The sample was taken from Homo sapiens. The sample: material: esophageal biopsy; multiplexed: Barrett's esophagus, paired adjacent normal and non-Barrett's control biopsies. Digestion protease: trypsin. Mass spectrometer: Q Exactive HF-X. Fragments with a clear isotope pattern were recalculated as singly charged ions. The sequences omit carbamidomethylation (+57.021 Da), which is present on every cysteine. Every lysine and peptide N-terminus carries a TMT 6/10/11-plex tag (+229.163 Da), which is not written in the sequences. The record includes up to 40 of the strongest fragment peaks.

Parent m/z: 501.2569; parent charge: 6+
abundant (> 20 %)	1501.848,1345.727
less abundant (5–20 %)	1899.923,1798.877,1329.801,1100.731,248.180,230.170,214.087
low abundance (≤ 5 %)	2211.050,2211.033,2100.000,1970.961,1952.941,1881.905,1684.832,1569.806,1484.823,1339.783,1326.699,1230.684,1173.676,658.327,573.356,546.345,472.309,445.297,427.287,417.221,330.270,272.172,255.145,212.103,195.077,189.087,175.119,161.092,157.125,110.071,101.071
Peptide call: TSKQTQEATNDQNRGTETHGQGR (60%)
Observed mass: 3001.498 Da
Fragment annotation:
ion	m/z
y1	175.119
y4	417.221
imm Q	101.071
imm H	110.071
intact tag	230.170